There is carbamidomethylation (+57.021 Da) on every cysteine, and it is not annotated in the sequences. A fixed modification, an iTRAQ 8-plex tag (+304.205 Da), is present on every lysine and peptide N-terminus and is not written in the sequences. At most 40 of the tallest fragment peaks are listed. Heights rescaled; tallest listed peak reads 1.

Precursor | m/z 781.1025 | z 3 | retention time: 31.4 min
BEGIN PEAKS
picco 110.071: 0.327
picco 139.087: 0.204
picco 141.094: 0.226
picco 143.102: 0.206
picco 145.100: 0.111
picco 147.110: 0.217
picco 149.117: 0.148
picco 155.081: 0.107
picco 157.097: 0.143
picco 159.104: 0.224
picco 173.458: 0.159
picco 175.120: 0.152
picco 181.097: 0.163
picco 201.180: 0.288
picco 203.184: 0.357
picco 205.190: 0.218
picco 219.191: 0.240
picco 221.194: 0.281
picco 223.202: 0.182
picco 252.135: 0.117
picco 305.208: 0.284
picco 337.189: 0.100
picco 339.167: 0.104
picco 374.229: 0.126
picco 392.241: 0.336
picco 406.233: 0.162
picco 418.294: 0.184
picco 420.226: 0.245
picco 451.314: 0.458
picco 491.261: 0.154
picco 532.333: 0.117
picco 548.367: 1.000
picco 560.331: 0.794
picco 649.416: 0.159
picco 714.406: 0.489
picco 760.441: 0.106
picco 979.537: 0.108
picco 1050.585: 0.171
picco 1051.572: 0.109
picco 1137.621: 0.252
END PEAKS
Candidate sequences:
* SPAPGPPAASPTASAQTPK [99%]
Mods: only the fixed ones | Chemical formula: C89[13C]14H169N27[15N]2O32 | Theoretical neutral mass: 2340.2899 Da | Precursor error: -1.8 ppm | Matched intensity: 46% | Cleavages seen: 9 of 18 | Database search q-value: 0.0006 | Measured neutral mass: 2340.286 Da | Order not shown by the fragments: P2-A3, P4-G5, P6-A8, P11-Q16
Fragment assignments: 155.081 internal PG, 252.135 internal PGP, 392.241 b1, 451.314 y1, 491.261 internal PGPPAA, 532.333 a3, 548.367 y2, 560.331 b3, 649.416 y3, 714.406 b5, 760.441 y4-NH3, 979.537 b8, 1050.585 b9, 1137.621 b10

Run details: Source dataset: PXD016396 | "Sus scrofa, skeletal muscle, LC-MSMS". The biological material was derived from Sus scrofa domesticus. Sample conditions: run type: fraction series; strain: Duroc x Landrace x Large White crossbred; material: longissimus dorsi skeletal muscle; multiplexed diets: control (1.31% lysine), lysine deficiency (0.83% lysine), lysine rescue, pooled reference; fraction: 14. Enzyme: trypsin. Instrument: Orbitrap Fusion, HCD.